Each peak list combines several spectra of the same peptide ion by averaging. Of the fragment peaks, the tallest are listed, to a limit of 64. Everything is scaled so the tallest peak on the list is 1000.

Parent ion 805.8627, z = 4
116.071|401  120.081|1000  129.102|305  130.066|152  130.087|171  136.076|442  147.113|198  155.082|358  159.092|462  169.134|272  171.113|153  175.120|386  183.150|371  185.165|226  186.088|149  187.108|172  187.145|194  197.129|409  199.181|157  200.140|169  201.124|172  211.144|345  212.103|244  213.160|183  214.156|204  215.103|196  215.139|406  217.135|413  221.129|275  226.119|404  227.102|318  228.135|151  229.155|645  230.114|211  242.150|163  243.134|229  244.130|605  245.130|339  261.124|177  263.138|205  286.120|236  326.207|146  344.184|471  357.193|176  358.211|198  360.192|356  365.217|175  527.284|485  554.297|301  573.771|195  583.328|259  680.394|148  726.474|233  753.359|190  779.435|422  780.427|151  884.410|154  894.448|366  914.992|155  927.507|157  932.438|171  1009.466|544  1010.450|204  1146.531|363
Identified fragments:
y1 +R 175.120
y7 894.448
y8 +N[Deamidated] 1009.466
y9 +H 1146.531
y9^2 573.771
y15^2 932.438
b6 753.359
b8-18 1010.450
a2 197.129
internal-APG 226.119
internal-PGM 286.120
immonium F 120.081
immonium Y 136.076
immonium W 159.092
Candidate: Q[Gln->pyro-Glu]LDLYHM[Oxidation]QEEAPGMVFWHN[Deamidated]DGWTIFR (medium, 80%); else Q[Gln->pyro-Glu]LDLYHMQEEAPGM[Oxidation]VFWHN[Deamidated]DGWTIFR (very low, 10%)
Localization is not certain.

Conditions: The sample derives from Escherichia coli. The fragmentation method was HCD.